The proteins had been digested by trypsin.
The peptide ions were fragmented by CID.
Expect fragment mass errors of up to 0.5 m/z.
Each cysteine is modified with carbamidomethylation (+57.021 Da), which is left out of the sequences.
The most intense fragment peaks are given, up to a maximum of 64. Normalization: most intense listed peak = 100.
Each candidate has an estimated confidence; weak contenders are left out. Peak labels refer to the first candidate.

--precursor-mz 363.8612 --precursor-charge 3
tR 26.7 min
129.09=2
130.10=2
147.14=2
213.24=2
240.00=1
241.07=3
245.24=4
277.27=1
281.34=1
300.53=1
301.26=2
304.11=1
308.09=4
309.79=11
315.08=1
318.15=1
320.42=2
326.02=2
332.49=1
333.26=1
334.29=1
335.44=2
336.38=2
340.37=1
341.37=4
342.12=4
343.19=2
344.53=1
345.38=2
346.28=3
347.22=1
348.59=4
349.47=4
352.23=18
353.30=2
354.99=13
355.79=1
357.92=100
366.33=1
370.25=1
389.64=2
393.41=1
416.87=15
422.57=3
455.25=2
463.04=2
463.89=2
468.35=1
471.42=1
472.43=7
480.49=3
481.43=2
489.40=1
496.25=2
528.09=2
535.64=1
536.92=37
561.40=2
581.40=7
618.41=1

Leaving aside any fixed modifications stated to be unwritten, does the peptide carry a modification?
No modification to report.

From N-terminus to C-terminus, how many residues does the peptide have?
Peptide length = 8 residues.

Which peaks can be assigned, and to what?
m/z 129.09: y1-H2O
m/z 241.07: b2-NH3
m/z 309.79: y4^2
m/z 342.12: b3-NH3
m/z 357.92: precursor-H2O^3
m/z 416.87: y6^2

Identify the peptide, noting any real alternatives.
1) QETIERWK (99%)

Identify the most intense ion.
Peak at m/z 357.92, assigned precursor-H2O^3: the whole peptide after loss of water.

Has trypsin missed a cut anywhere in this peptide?
1: after R6.